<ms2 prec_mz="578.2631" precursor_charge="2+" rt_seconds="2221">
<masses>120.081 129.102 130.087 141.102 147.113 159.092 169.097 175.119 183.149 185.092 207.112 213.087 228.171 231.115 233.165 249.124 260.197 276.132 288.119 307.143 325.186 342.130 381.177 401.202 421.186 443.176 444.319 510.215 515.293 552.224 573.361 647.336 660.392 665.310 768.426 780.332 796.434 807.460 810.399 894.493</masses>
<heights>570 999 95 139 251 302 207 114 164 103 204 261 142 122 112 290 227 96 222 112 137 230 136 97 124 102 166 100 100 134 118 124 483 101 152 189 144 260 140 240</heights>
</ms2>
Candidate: EFVDLMNC[+57.0215]K - firm, 99%
Elemental formula: C49H78N12O16S2 | Theoretical neutral mass: 1154.5100 Da | Backbone bonds with an ion: 6 of 8 | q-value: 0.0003 | Source protein: gamma-butyrobetaine dioxygenase (BBOX1, F1N4U6) | Protein's organism: Bos taurus | Measured neutral mass: 1154.512 Da | Order not fixed by the main ion series: E1-V3
Matched peaks:
| m/z | ion |
|---|---|
| 147.113 | y1 +K |
| 307.143 | y2 +C[+57.0215] |
| 421.186 | y3 +N |
| 552.224 | y4 +M |
| 665.310 | y5 +L |
| 780.332 | y6 +D |
| 129.102 | y1-H2O |
| 130.087 | y1-NH3 |
| 249.124 | a2 |
| 120.081 | Imm-F |
Likely also present: VKPAPDETSFSEALLK [z=3] - b2 228.171, y2 260.197, y4 444.319, y5 573.361, y6 660.392, y7 807.460, y8 894.493

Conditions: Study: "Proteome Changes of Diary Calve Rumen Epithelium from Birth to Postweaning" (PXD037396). Biological source: Bos taurus. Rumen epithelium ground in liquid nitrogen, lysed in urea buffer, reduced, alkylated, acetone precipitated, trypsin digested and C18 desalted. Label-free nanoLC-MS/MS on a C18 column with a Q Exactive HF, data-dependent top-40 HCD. Digestion enzyme: trypsin. The measurements used Q Exactive HF as the mass spectrometer and HCD for fragmentation.